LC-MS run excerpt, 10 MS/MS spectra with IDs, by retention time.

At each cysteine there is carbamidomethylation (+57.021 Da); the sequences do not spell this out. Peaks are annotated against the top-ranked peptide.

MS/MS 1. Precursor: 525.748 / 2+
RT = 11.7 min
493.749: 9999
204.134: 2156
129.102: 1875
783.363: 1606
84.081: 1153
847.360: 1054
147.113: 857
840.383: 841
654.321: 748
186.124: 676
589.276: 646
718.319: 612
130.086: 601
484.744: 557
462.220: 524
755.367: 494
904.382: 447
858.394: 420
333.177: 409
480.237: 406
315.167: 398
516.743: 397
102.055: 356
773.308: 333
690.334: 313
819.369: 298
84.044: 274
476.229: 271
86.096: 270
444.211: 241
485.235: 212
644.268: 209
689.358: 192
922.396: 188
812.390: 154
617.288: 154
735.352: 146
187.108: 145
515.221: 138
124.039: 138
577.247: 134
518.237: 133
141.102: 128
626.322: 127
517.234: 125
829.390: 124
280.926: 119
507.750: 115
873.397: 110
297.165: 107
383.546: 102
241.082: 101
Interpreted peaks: 84.044 is imm(E-H2O) | 84.081 is imm(K-NH3) | 86.096 is imm(L/I) | 102.055 is imm(E) | 129.102 is y1-H2O | 130.086 is y1-NH3 | 147.113 is y1 | 186.124 is y2-H2O | 187.108 is y2-NH3 | 204.134 is y2 | 297.165 is b3-CH4SO | 315.167 is y3-H2O | 333.177 is y3 | 444.211 is y4-H2O | 462.220 is y4 | 493.749 is precursor-CH4SO²⁺ | 516.743 is precursor-H2O²⁺ | 517.234 is precursor-NH3²⁺ | 577.247 is y5 | 589.276 is b5 | 654.321 is b6-CH4SO | 690.334 is y6 | 718.319 is b6 | 783.363 is b7-CH4SO | 819.369 is a7 | 840.383 is b8-CH4SO | 847.360 is b7 | 904.382 is b8
Top hit: GM[+15.9949]RLDEEGK - 0.99

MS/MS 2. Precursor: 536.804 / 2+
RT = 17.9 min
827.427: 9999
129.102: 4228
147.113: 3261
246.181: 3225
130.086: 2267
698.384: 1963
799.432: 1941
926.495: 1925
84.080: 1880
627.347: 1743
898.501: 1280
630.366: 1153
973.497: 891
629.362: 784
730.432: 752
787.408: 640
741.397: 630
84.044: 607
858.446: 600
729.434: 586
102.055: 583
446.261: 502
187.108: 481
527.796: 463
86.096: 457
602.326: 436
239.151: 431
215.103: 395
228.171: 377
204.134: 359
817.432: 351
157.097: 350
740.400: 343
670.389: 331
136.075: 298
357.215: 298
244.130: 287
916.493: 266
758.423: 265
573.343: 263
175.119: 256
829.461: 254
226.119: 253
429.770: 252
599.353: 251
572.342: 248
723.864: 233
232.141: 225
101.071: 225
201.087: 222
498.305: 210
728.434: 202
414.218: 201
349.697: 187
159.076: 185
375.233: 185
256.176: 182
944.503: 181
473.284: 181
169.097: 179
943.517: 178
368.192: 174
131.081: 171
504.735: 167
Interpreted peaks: 84.044 is imm(E-H2O) | 84.080 is imm(K-NH3) | 86.096 is imm(L/I) | 102.055 is imm(E) | 129.102 is y1-H2O | 130.086 is y1-NH3 | 147.113 is y1 | 201.087 is internal EA | 228.171 is y2-H2O | 239.151 is b2-NH3 | 246.181 is y2 | 256.176 is b2 | 349.697 is b6²⁺ | 357.215 is y3-H2O | 368.192 is b3-NH3 | 414.218 is b7²⁺ | 446.261 is y4 | 498.305 is b4 | 527.796 is precursor-H2O²⁺ | 599.353 is a5 | 627.347 is b5 | 670.389 is a6 | 698.384 is b6 | 799.432 is a7 | 817.432 is y7 | 827.427 is b7 | 898.501 is a8 | 926.495 is b8
Top hit: VRELEAEVK - 0.99

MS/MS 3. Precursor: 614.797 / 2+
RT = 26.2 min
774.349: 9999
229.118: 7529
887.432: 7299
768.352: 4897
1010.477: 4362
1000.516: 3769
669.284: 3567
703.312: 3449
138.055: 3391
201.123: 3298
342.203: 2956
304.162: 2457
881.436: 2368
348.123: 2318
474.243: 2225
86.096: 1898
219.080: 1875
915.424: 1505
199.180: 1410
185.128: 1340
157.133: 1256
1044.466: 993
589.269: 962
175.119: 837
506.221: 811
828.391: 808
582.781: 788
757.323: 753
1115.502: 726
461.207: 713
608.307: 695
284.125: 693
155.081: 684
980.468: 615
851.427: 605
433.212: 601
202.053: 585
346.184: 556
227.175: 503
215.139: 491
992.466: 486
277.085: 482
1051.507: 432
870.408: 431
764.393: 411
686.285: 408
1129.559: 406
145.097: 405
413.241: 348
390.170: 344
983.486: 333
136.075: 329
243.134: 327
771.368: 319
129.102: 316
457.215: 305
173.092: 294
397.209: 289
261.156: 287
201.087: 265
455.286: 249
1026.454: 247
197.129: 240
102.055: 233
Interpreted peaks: 86.096 is imm(L/I) | 102.055 is imm(E) | 129.102 is y1-H2O | 136.075 is imm(Y) | 157.133 is a2 | 185.128 is b2 | 261.156 is y2 | 608.307 is y5 | 764.393 is y7-CH4SO | 771.368 is y6 | 828.391 is y7 | 851.427 is y8-CH4SO | 915.424 is y8 | 980.468 is y9-CH4SO | 1026.454 is y9-H2O | 1044.466 is y9 | 1051.507 is y10-CH4SO | 1115.502 is y10
Top hit: IAESGYSM[+15.9949]LNK - 0.90
Probable co-eluting peptide: AM[+15.9949]EIVYSDER, 2+, precursor 614.78. Ions: 175.119 is y1 | 219.080 is b2 | 304.162 is y2 | 348.123 is b3 | 461.207 is b4 | 506.221 is y4 | 669.284 is y5 | 768.352 is y6 | 881.436 is y7 | 1010.477 is y8

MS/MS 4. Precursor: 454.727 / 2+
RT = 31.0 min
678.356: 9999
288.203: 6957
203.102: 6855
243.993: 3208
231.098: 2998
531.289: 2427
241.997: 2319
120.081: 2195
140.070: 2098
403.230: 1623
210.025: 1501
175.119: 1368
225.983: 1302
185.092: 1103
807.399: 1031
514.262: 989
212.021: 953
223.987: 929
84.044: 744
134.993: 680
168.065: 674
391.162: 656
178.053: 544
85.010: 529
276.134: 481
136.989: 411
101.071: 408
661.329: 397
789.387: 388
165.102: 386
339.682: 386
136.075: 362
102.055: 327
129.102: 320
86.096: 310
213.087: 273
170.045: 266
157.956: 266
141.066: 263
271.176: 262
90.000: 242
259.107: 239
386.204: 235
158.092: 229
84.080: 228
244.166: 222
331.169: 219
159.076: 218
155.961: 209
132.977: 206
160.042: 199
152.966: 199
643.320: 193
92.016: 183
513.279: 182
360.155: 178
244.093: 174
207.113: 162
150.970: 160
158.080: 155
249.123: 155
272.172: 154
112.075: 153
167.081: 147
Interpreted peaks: 84.044 is imm(E-H2O) | 86.096 is imm(L/I) | 101.071 is imm(Q) | 102.055 is imm(E) | 120.081 is imm(F) | 158.092 is y1-NH3 | 175.119 is y1 | 203.102 is a2 | 213.087 is b2-H2O | 231.098 is b2 | 244.093 is internal QD | 271.176 is y2-NH3 | 276.134 is internal FQ | 288.203 is y2 | 331.169 is y5-NH3²⁺ | 339.682 is y5²⁺ | 360.155 is b3-H2O | 386.204 is y3-NH3 | 391.162 is internal FQD | 403.230 is y3 | 513.279 is y4-H2O | 514.262 is y4-NH3 | 531.289 is y4 | 661.329 is y5-NH3 | 678.356 is y5 | 789.387 is y6-H2O | 807.399 is y6
Top hit: TEFQDLR - 0.99

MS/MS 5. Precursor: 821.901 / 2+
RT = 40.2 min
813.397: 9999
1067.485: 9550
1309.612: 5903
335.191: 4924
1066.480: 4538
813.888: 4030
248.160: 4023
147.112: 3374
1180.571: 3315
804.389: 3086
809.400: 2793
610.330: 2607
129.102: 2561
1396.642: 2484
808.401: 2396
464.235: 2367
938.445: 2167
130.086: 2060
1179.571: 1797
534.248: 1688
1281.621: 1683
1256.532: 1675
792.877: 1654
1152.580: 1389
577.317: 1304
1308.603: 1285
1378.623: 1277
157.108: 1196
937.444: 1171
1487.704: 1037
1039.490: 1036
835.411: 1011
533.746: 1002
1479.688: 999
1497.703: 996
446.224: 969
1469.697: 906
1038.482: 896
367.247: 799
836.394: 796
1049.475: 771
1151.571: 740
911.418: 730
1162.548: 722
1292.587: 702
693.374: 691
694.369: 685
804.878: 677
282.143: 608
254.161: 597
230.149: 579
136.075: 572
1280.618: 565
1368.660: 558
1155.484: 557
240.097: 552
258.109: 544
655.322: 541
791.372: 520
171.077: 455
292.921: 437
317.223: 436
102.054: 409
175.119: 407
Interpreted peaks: 102.054 is imm(E) | 129.102 is y1-H2O | 130.086 is y1-NH3 | 136.075 is imm(Y) | 147.112 is y1 | 230.149 is y2-H2O | 248.160 is y2 | 254.161 is b2 | 335.191 is y3 | 367.247 is b3 | 446.224 is y4-H2O | 464.235 is y4 | 533.746 is b8²⁺ | 577.317 is y5 | 693.374 is b5 | 791.372 is b6-NH3 | 808.401 is b6 | 813.397 is precursor-NH3²⁺ | 835.411 is y7 | 937.444 is b7 | 1049.475 is b8-NH3 | 1066.480 is b8 | 1151.571 is a9 | 1162.548 is b9-NH3 | 1179.571 is b9 | 1280.618 is a10 | 1308.603 is b10 | 1378.623 is b11-NH3 | 1469.697 is y12-NH3 | 1479.688 is b12-NH3
Top hit: RPIYYDEEIESTK - 0.99

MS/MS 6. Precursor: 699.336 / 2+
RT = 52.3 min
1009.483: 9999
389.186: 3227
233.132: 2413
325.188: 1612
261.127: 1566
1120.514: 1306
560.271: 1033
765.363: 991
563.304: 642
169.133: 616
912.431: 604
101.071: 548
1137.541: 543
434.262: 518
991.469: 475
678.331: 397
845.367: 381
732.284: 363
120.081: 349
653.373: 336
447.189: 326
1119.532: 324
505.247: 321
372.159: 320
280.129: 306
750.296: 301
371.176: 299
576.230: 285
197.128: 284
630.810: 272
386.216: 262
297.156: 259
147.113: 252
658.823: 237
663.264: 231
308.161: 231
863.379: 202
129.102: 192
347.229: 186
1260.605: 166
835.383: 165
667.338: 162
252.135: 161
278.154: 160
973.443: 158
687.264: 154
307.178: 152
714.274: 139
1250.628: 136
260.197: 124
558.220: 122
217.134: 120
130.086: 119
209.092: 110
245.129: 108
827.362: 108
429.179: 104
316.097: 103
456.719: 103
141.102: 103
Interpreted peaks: 101.071 is imm(Q) | 120.081 is imm(F) | 129.102 is y1-H2O | 130.086 is y1-NH3 | 147.113 is y1 | 197.128 is b2-CH4SO | 217.134 is internal PF-CO | 233.132 is a2 | 245.129 is internal PF | 260.197 is y2 | 261.127 is b2 | 325.188 is b3-CH4SO | 347.229 is y3 | 371.176 is b3-H2O | 372.159 is b3-NH3 | 389.186 is b3 | 434.262 is y4 | 447.189 is internal PFSD | 456.719 is y8²⁺ | 505.247 is y9²⁺ | 560.271 is y10-H2O²⁺ | 563.304 is y5 | 576.230 is internal PFSDE | 663.264 is internal PFSDES | 667.338 is precursor-CH4SO²⁺ | 678.331 is y6 | 765.363 is y7 | 912.431 is y8 | 991.469 is y9-H2O | 1009.483 is y9 | 1119.532 is y10-H2O | 1120.514 is y10-NH3 | 1137.541 is y10 | 1250.628 is y11
Top hit: M[+15.9949]LQPFSDESSIK - 0.99

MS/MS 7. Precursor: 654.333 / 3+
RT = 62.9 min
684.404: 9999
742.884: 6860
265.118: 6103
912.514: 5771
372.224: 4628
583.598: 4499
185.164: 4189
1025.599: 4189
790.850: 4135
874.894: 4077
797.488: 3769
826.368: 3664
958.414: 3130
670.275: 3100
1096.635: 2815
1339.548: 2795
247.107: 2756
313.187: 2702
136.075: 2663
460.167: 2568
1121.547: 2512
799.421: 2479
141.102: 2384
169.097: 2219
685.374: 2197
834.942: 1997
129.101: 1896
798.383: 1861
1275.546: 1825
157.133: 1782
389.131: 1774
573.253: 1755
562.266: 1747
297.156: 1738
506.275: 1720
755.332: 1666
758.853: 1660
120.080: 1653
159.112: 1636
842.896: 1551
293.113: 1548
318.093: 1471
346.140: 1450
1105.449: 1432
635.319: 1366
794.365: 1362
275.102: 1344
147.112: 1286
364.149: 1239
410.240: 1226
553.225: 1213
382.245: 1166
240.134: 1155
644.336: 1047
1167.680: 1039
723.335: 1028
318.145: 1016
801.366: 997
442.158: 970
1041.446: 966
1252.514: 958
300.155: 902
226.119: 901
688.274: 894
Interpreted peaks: 129.101 is y1-H2O | 136.075 is imm(Y) | 147.112 is y1 | 226.119 is internal PQ | 265.118 is a2 | 275.102 is b2-H2O | 293.113 is b2 | 300.155 is internal AID | 313.187 is internal PSK | 318.093 is internal DSD | 346.140 is b3-H2O | 364.149 is b3 | 372.224 is y3 | 389.131 is internal DSDA | 410.240 is internal PSKP | 684.404 is y6 | 685.374 is y13²⁺ | 742.884 is y14²⁺ | 797.488 is y7 | 799.421 is y15²⁺ | 834.942 is y16²⁺ | 912.514 is y8 | 1025.599 is y9 | 1096.635 is y10 | 1167.680 is y11
Top hit: EYAIDSDAALDLPSKPQK - 0.99

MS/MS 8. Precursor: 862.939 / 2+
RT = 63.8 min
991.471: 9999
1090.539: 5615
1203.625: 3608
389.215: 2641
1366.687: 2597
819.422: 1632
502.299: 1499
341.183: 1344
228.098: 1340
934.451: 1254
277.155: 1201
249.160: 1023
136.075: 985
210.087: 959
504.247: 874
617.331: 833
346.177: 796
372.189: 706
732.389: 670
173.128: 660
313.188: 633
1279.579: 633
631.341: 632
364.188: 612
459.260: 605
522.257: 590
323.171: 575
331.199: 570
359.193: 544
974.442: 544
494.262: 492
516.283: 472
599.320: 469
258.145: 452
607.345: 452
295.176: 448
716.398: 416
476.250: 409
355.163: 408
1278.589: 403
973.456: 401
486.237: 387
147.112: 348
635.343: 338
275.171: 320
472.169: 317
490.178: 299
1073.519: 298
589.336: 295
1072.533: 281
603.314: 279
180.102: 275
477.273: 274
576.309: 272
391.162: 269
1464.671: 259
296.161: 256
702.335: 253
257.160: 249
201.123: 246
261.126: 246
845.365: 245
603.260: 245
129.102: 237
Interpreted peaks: 129.102 is y1-H2O | 136.075 is imm(Y) | 147.112 is y1 | 173.128 is internal SI-CO | 201.123 is internal SI | 228.098 is b3-H2O | 249.160 is internal IY-CO | 257.160 is y2-H2O | 258.145 is y2-NH3 | 275.171 is y2 | 277.155 is internal IY | 331.199 is a4 | 341.183 is b4-H2O | 346.177 is internal SIY-H2O | 359.193 is b4 | 364.188 is internal SIY | 372.189 is y3-NH3 | 389.215 is y3 | 477.273 is internal SIYL | 494.262 is a5 | 502.299 is y4 | 504.247 is b5-H2O | 522.257 is b5 | 607.345 is a6 | 617.331 is b6-H2O | 631.341 is y5 | 635.343 is b6 | 716.398 is b7-H2O | 732.389 is y6 | 819.422 is y7 | 934.451 is y8 | 973.456 is y9-H2O | 974.442 is y9-NH3 | 991.471 is y9 | 1072.533 is y10-H2O | 1073.519 is y10-NH3 | 1090.539 is y10 | 1203.625 is y11 | 1366.687 is y12
Top hit: GTSIYLVGDSTEINQK - 0.99

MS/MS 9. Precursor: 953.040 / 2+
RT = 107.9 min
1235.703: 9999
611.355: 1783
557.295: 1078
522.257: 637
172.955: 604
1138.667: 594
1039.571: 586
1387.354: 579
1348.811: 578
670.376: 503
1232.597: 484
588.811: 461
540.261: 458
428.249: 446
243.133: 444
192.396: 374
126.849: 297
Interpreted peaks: 243.133 is b2 | 428.249 is internal LSNI | 540.261 is b5-NH3 | 557.295 is b5 | 611.355 is y5 | 670.376 is b6 | 1039.571 is y9 | 1138.667 is y10 | 1235.703 is y11
Top hit: LELSNIPVESLVPEPLR - 0.90

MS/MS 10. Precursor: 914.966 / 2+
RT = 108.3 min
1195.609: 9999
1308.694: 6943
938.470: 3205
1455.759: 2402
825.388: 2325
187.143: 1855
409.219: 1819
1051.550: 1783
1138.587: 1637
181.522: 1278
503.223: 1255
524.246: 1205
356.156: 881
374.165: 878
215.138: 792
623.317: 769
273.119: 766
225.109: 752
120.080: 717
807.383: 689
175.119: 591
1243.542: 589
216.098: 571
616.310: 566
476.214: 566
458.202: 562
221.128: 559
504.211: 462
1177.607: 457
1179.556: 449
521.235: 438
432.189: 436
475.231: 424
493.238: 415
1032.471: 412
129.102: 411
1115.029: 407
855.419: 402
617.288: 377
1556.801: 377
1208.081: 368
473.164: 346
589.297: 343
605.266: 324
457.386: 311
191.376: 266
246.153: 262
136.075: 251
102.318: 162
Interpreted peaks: 136.075 is imm(Y) | 175.119 is y1 | 246.153 is y2 | 273.119 is b3 | 356.156 is b4-H2O | 374.165 is b4 | 409.219 is y3 | 524.246 is y4 | 623.317 is y5 | 1455.759 is y12 | 1556.801 is y13
Top hit: TGNTYLGSLLWVDYAR - 0.90

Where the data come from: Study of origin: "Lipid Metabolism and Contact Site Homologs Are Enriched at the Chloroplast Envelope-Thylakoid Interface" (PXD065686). The sample was sourced from Lathyrus oleraceus. The study asks how lipids move from the chloroplast envelope to the thylakoid membrane, testing for direct membrane contacts. Pea chloroplast membranes were split into inner envelope and thylakoid fractions and then separated on continuous sucrose gradients. Serial gradient fractions were profiled by proteomics to find proteins enriched in an intermediate-density membrane population. Experimental condition: material: chloroplast membrane fraction; extract: sucrose gradient membrane fraction, in-gel tryptic digest. Digestion enzyme: trypsin. Mass spectrometer: Orbitrap Eclipse.